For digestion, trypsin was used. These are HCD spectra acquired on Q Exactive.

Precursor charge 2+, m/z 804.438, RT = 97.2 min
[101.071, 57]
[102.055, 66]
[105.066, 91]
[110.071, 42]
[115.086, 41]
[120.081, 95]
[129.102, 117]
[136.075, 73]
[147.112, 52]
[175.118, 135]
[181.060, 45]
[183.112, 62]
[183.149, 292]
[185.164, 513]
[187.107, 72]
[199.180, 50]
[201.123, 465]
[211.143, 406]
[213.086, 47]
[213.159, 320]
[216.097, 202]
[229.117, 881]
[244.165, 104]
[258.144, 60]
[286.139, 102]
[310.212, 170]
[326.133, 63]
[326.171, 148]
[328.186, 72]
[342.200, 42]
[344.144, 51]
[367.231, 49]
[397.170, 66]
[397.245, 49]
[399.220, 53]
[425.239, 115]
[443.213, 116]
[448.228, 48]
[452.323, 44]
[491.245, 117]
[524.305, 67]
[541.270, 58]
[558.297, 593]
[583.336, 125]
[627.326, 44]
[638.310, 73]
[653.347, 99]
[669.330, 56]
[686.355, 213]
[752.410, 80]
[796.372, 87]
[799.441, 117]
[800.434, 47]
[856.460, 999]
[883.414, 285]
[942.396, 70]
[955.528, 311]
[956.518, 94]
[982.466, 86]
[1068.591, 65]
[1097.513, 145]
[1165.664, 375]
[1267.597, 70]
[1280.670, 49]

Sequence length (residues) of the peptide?
15 residues long.

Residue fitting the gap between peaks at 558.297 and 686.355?
Measured gap 128.058 versus residue mass 128.059: a match to glutamine (Q).

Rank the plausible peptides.
* VEVDPLVGLQPSQAR 99%

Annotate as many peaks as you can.
* 175.12 = y1+
* 558.30 = y5+
* 686.36 = y6+
* 799.44 = y7+
* 856.46 = y8+
* 955.53 = y9+
* 1165.66 = y11+
* 583.34 = y11++
* 229.12 = b2+
* 328.19 = b3+
* 443.21 = b4+
* 653.35 = b6+
* 752.41 = b7+
* 541.27 = y5-NH3+
* 669.33 = y6-NH3+
* 201.12 = a2+
* 183.15 = int PL-CO
* 211.14 = int PL
* 213.09 = int DP
* 216.10 = int SQ
* 310.21 = int PLV
* 326.13 = int EVD-H2O
* 326.17 = int DPL
* 344.14 = int EVD
* 367.23 = int PLVG
* 425.24 = int VDPL
* 101.07 = immonium Q
* 102.06 = immonium E
Likely interfering peptide: IVEGLDVSSAFSQEK [z=2] - y1+ 147.11, b2+ 213.16, b3+ 342.20, b4+ 399.22, y4+ 491.25, y5+ 638.31, y8+ 883.41, y10+ 1097.51